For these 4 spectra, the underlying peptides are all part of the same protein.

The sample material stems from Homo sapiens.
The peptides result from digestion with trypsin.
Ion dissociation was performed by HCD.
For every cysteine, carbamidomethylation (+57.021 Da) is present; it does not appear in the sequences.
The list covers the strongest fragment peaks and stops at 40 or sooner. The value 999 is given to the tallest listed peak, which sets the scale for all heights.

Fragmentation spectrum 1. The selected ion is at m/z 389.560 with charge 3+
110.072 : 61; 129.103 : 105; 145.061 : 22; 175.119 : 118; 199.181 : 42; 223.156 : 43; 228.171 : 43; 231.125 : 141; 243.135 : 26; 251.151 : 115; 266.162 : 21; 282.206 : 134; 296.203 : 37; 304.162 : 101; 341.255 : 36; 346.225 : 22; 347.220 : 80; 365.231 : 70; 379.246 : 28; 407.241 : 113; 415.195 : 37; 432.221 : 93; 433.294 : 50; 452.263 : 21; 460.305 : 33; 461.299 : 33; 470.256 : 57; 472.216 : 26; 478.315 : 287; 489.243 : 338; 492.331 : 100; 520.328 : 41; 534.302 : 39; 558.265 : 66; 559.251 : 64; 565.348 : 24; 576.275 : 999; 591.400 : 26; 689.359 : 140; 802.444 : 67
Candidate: VKHLLSGQER
Probability: 0.99
Fragment matches: y5 576.275 | y4 489.243 | b4 478.315 | y6 689.359 | y1 175.119 | int(HL) 251.151 | y2 304.162 | int(KHLL) 492.331 | y3 432.221 | b3-H2O 347.220 | b3 365.231 | y7 802.444 | y5-H2O 558.265 | y5-NH3 559.251 | imm. H 110.072 | y8++ 470.256 | b2 228.171 | int(HL-CO) 223.156 | y9++ 534.302 | b5++ 296.203 | y3-NH3 415.195 | b4-H2O 460.305 | int(KHL) 379.246 | b5 591.400 | y4-NH3 472.216 | int(SG) 145.061 | int(KH) 266.162

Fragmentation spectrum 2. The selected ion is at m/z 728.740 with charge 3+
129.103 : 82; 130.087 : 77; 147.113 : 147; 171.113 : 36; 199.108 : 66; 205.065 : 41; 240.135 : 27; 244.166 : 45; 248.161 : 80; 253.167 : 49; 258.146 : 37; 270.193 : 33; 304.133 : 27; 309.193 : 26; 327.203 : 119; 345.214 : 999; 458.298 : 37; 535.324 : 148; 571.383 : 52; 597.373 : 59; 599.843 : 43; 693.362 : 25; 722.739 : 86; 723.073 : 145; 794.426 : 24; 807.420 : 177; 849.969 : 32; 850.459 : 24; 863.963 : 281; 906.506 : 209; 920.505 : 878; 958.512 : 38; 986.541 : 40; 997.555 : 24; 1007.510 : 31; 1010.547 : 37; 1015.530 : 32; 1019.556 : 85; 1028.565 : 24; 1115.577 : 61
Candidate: IREVVPYEENRVELIPTK
Probability: 0.99
Fragment matches: y3 345.214 | b15++ 920.505 | b14++ 863.963 | b13++ 807.420 | y9++ 535.324 | y1 147.113 | precursor-NH3+++ 723.073 | y3-H2O 327.203 | precursor-H2O+++ 722.739 | b17++ 1019.556 | y1-H2O 129.103 | y2 248.161 | y1-NH3 130.087 | int(PT) 199.108 | b9 1115.577 | b5 597.373 | y5 571.383 | b2-NH3 253.167 | y10++ 599.843 | b8 986.541 | y4 458.298 | b17-H2O++ 1010.547 | int(PT-CO) 171.113 | b2 270.193 | b11++ 693.362 | y13++ 794.426

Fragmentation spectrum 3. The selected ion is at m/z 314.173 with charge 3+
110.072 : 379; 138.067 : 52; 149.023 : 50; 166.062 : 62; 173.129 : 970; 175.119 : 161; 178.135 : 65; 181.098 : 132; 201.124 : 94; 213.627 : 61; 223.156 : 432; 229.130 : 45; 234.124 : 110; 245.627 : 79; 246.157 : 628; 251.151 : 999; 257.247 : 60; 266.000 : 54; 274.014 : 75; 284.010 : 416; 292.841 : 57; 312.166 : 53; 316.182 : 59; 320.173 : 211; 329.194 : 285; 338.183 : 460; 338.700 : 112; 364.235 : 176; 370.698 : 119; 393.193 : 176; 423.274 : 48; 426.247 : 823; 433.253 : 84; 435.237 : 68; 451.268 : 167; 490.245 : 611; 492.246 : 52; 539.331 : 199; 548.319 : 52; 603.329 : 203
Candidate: SLHLPM[Oxidation]AR
Probability: 0.99
Fragment matches: int(LH) 251.151 | a2 173.129 | y4-CH4SO 426.247 | y2 246.157 | y4 490.245 | b3 338.183 | int(LH-CO) 223.156 | imm. H 110.072 | y3-CH4SO 329.194 | b3-H2O 320.173 | y5 603.329 | y5-CH4SO 539.331 | y3 393.193 | int(LHL) 364.235 | b4 451.268 | y1 175.119 | y6++ 370.698 | y6-CH4SO++ 338.700 | b2 201.124 | b4-H2O 433.253 | y4++ 245.627 | y4-CH4SO++ 213.627 | precursor-CH4SO+++ 292.841 | b5 548.319 | a4 423.274 | y2-NH3 229.130

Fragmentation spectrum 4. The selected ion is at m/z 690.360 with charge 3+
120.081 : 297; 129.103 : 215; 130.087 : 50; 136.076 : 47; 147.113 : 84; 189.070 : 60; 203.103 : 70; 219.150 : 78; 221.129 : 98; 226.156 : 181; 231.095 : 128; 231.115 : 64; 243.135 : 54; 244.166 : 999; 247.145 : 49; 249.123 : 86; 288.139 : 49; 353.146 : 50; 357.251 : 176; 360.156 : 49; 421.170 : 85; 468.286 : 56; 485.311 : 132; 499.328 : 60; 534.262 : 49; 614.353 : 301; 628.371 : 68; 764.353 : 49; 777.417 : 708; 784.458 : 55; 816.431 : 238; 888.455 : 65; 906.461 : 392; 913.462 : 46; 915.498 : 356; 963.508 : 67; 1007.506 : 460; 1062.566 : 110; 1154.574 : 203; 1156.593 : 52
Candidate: KKLEEGMVFTEYEQIPK
Probability: 0.99
Fragment matches: y2 244.166 | y6 777.417 | y8 1007.506 | y7 906.461 | b8 915.498 | y5 614.353 | imm. F 120.081 | b7 816.431 | b2++ 129.103 | y9 1154.574 | y2-H2O 226.156 | y3 357.251 | y4 485.311 | b9 1062.566 | int(FT-CO) 221.129 | int(FT) 249.123 | int(YEQ) 421.170 | y1 147.113 | int(VF-CO) 219.150 | b5 628.371 | y7-H2O 888.455 | int(MV) 231.115 | int(GM) 189.070 | b4 499.328 | y4-NH3 468.286 | int(LE) 243.135 | y1-NH3 130.087 | int(YEQI) 534.262 | int(GMV) 288.139 | int(VF) 247.145 | imm. Y 136.076 | b15++ 913.462

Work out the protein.
Tyrosine-protein phosphatase non-receptor type 14 (PTPN14, Q15678).

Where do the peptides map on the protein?
SLHLPMAR (660-667), KKLEEGMVFTEYEQIPK (902-918), IREVVPYEENRVELIPTK (939-956), VKHLLSGQER (1058-1067).

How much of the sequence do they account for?
53 of 1187 residues; coverage 4%.